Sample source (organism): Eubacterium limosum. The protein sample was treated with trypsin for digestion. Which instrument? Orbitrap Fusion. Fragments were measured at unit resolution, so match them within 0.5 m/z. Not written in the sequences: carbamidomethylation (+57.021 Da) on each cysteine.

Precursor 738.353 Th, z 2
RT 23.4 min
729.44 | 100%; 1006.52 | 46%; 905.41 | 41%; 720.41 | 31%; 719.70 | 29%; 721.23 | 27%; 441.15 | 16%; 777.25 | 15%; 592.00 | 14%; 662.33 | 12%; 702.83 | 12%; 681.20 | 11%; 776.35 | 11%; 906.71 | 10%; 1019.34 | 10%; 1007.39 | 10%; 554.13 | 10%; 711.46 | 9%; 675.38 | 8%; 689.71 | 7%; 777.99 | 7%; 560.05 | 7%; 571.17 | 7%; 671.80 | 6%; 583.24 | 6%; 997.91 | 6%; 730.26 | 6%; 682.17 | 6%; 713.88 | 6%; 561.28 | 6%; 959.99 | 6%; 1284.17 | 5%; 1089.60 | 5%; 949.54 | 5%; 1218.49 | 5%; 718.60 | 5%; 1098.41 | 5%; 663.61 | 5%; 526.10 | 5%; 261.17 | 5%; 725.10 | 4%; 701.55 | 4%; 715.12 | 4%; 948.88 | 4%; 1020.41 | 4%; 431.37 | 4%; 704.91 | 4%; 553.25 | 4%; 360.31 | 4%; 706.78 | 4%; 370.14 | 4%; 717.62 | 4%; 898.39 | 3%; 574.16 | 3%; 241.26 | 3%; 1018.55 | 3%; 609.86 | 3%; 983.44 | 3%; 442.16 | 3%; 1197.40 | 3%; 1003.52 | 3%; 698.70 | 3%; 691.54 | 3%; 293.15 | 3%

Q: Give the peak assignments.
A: 662.33 y6; 777.25 y7 +D; 905.41 y8 +Q; 1018.55 y9 +I; 1089.60 y10 +A; 1218.49 y11 +E; 609.86 y11^2; 571.17 b5; 370.14 b3-NH3; 441.15 b4-NH3; 553.25 b5-H2O; 554.13 b5-NH3; 681.20 b6-H2O; 898.39 b8-NH3; 729.44 precursor-H2O^2; 442.16 b4-NH3+i

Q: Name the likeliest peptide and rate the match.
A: QEEAIQDTSEAVR
Probability correct: 0.99
Other contenders: none

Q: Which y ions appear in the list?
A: y6, y7, y8, y9, y10 and y11.

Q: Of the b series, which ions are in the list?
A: b5.